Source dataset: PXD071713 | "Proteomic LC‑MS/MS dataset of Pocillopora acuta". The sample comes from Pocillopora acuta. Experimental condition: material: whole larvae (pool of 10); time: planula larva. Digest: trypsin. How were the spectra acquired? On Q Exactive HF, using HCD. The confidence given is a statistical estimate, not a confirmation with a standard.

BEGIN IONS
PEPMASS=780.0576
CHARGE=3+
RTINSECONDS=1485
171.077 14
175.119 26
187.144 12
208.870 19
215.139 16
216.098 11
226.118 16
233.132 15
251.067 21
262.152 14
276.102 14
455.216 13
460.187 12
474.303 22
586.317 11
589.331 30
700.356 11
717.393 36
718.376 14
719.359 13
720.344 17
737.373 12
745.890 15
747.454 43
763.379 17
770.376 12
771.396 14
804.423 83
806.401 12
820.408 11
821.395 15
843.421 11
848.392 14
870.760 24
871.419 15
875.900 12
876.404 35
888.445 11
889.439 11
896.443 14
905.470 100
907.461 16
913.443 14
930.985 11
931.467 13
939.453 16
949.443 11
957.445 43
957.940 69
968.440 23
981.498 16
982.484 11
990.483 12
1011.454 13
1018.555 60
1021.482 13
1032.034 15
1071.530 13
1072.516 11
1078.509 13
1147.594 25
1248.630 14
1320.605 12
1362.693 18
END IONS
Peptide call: GAM[+15.9949]TTEQIKNTELTSQDIVSR (0.99)
Modifications: oxidation on M3; Calculated monoisotopic mass: 2337.1482 Da; Error: +1.2 ppm; Intensity explained: 48%; Bond coverage: 15 of 20; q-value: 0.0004
Explained peaks: y1 = 175.119, internal-LT-CO = 187.144, internal-LT = 215.139, internal-NT = 216.098, y2 = 262.152, b3 = 276.102, b5-H2O = 460.187, y4 = 474.303, y5 = 589.331, y6-NH3 = 700.356, y6 = 717.393, y13-NH3 2+ = 737.373, y13 2+ = 745.890, y7 = 804.423, b8 = 848.392, y8-NH3 = 888.445, y8 = 905.470, y16 2+ = 930.985, y17 2+ = 981.498, y9 = 1018.555, y18 2+ = 1032.034, b10-H2O = 1072.516, y10 = 1147.594, y11 = 1248.630, b12 = 1320.605, y12 = 1362.693